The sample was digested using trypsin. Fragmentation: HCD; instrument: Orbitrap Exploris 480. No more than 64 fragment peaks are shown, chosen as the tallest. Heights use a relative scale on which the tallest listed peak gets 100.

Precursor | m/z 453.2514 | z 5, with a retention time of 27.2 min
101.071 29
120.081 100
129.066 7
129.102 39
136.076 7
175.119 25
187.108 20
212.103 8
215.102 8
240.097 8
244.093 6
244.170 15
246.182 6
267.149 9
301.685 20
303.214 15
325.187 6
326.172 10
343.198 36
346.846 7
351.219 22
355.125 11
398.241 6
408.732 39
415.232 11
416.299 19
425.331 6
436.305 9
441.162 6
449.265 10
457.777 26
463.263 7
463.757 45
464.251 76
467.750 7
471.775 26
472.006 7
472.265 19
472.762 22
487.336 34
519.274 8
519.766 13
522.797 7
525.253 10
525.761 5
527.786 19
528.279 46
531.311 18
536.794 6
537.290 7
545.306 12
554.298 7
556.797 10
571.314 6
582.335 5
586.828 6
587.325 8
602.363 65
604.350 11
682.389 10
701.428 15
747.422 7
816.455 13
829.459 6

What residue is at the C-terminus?
The residue is arginine (R).

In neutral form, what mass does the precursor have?
A neutral mass of 2261.221 Da follows from (m/z − 1.00728) × 5.

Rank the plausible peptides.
{"KVDPNKIFFTQQDVDALKR": "high"}

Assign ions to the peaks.
y1+ 175.119, y2+ 303.214, y3+ 416.299, y4+ 487.336, y4++ 244.170, y5+ 602.363, y5++ 301.685, y6+ 701.428, y6++ 351.219, y7+ 816.455, y7++ 408.732, y8++ 472.762, y9++ 536.794, b3+ 343.198, b5+ 554.298, b6+ 682.389, b7++ 398.241, b8++ 471.775, b9++ 545.306, y8-H2O++ 463.757, y8-NH3++ 464.251, y9-H2O++ 527.786, y9-NH3++ 528.279, b3-H2O+ 325.187, b3-NH3+ 326.172, b8-NH3++ 463.263, b10-H2O++ 586.828, int(VD-CO) 187.108, int(PN) 212.103, int(VD) 215.102, int(QD) 244.093, int(PNKIFF) 747.422, Imm-Q 101.071, Imm-F 120.081, b10-H2O++ 13C 587.325

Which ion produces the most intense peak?
Peak at m/z 120.081, assigned Imm-F: the immonium ion of phenylalanine.

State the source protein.
Carboxyl-terminal protease (Amuc_1631, B2UM07), residues 77 to 95.